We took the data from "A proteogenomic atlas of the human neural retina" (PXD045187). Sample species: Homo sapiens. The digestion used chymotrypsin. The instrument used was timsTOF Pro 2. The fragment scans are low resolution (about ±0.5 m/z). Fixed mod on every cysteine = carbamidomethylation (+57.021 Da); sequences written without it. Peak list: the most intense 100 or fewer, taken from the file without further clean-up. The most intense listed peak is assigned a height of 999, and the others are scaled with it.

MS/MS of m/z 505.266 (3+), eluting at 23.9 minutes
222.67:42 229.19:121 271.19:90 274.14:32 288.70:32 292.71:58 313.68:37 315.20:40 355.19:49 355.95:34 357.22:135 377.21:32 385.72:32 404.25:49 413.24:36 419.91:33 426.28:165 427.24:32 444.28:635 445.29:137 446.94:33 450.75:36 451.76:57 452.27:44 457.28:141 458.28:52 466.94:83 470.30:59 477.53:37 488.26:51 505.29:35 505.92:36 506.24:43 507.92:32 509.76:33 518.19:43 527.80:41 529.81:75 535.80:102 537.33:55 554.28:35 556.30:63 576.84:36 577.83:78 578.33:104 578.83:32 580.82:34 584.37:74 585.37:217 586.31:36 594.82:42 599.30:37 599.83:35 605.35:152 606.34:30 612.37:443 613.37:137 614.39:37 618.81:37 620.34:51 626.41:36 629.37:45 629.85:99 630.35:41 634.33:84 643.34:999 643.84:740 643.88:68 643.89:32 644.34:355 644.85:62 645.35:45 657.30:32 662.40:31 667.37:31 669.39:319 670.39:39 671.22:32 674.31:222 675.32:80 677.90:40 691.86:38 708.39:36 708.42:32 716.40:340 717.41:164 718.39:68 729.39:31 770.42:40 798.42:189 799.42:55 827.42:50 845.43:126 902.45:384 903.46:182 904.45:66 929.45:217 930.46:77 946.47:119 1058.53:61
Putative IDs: {"SRLSPAGEMKPMPL": "99%"}
Modifications: none | Formula: C65H112N18O19S2 | Backbone bonds with an ion: 10 of 13 | Organism: Homo sapiens | Observed mass: 1512.776 Da | Residues the ladder does not order: S1-L3, P13-L14
Identified fragments: 229.19 (y2) | 457.28 (y4) | 585.37 (y5) | 716.40 (y6) | 845.43 (y7) | 902.45 (y8) | 451.76 (y8^2) | 535.80 (y10^2) | 357.22 (b3) | 444.28 (b4) | 271.19 (b5^2) | 612.37 (b6) | 669.39 (b7) | 798.42 (b8) | 929.45 (b9) | 577.83 (b11^2) | 643.34 (b12^2) | 426.28 (b4-H2O) | 634.33 (b12-H2O^2) | 445.29 (b4 isotope) | 458.28 (y4 isotope) | 586.31 (y5 isotope) | 613.37 (b6 isotope) | 670.39 (b7 isotope) | 717.41 (y6 isotope) | 799.42 (b8 isotope) | 903.46 (y8 isotope) | 930.46 (b9 isotope)